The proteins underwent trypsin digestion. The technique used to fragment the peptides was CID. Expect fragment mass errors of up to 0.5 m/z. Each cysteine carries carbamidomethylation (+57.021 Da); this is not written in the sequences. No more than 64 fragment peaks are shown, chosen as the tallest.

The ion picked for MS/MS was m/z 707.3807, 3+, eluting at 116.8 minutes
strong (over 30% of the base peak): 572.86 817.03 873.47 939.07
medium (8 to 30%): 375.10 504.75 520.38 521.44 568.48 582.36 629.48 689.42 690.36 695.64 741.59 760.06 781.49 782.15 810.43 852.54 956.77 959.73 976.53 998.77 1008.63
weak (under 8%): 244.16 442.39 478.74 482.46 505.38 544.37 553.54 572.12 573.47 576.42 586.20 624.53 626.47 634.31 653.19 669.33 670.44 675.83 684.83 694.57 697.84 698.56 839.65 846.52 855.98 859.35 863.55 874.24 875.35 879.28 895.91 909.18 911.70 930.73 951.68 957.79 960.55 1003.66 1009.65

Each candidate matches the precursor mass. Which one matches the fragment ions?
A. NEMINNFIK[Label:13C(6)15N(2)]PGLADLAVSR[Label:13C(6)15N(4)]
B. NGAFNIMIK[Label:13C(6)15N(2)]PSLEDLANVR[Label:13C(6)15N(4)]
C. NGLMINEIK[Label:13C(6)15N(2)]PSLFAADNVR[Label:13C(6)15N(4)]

The answer is A, NEMINNFIK[Label:13C(6)15N(2)]PGLADLAVSR[Label:13C(6)15N(4)].

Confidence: 99%
Assignments: [(244.16, "b2"), (375.10, "b3"), (442.39, "y4"), (504.75, "y10^2"), (572.86, "y11^2"), (629.48, "y12^2"), (670.44, "y6"), (741.59, "y7"), (760.06, "y14^2"), (817.03, "y15^2"), (863.55, "b7"), (873.47, "y16^2"), (911.70, "y9"), (939.07, "y17^2"), (959.73, "b18-H2O^2"), (976.53, "b8"), (1003.66, "y18^2"), (1008.63, "y10"), (1009.65, "y10 isotope")]